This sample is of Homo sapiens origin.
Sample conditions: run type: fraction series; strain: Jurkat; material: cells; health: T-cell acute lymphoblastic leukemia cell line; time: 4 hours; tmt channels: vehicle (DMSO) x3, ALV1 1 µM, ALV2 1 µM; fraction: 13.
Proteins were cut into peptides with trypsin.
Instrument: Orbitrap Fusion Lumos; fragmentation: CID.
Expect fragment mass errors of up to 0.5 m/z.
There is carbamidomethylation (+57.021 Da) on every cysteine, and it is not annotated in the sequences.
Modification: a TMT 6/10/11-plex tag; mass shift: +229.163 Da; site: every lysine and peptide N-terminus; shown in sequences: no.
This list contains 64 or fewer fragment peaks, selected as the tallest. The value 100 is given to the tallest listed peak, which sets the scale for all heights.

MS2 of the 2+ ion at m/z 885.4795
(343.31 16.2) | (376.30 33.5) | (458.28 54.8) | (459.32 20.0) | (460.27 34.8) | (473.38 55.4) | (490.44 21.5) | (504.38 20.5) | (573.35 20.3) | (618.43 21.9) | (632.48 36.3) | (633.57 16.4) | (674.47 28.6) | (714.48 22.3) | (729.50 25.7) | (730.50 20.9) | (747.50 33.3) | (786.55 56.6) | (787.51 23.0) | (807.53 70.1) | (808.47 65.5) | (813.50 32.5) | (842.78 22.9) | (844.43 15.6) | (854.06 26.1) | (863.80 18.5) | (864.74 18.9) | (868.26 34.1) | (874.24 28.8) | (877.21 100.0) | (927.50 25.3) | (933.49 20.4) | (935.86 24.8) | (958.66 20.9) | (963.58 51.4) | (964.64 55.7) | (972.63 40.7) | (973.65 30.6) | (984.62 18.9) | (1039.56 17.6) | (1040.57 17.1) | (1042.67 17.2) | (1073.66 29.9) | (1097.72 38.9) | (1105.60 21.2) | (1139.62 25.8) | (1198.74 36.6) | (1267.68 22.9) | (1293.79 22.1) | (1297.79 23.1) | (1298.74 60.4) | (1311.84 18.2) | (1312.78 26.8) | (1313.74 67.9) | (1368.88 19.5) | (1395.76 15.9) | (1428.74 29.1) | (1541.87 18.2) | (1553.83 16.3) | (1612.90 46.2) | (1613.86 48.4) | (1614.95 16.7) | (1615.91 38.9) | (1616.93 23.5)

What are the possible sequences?
LDFSDTMVQQK
How sure: 99%
Alternative assignments: -

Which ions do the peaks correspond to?
b1 (343.31) | y1 (376.30) | b2 (458.28) | b2 iso1 (459.32) | y2 (504.38) | y3 (632.48) | y3 iso1 (633.57) | b4-H2O (674.47) | y4-NH3 or y10^2 (714.48) | b5 (807.53) | y6 (963.58) | b7 (1039.56) | y9 (1312.78)

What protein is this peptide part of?
Serine/threonine-protein kinase N2 (PKN2, Q16513), residues 34 to 44.

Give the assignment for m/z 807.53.
The ion observed at m/z 807.53 is b5. It represents the first 5 residues (LDFSD), charge 1+.